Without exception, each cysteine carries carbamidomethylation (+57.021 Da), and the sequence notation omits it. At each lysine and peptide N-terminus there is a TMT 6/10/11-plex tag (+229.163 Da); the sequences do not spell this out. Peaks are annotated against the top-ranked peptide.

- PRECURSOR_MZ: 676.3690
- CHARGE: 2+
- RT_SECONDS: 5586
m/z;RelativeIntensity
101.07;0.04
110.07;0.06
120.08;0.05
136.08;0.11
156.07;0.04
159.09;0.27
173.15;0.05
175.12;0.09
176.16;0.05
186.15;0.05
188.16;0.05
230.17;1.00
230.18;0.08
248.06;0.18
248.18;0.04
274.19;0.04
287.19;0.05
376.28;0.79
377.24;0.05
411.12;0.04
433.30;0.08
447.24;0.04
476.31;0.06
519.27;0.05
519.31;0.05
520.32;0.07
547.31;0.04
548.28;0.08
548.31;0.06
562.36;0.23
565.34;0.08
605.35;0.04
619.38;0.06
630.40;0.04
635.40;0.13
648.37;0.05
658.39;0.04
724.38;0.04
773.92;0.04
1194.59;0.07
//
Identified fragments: 175.12 [y1 +R]; 274.19 [y2 +V]; 519.31 [b3 +AAF]; 120.08 [immonium F]; 230.17 [tag ion]
Potential peptides: {"AAFEMIGEVR": 0.90}
Mods: only the fixed ones
Formula: C57[13C]4H99N14[15N]O17S
Theoretical neutral mass: 1350.7169 Da
Precursor mass error: +4.9 ppm
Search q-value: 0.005
Taxon: Desulfitobacterium hafniense
Neutral mass: 1350.723 Da
Residues the ladder does not order: A1-F3, E4-E8

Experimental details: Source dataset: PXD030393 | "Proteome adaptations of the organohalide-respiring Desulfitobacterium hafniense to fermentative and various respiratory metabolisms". Species of origin: Desulfitobacterium hafniense DCB-2. The sample: strain: DCB-2; material: cells; extract: OFF-Gel peptide fraction; fraction: 02. The proteins underwent trypsin digestion. Spectra were acquired by HCD fragmentation; the instrument was Orbitrap Fusion Lumos.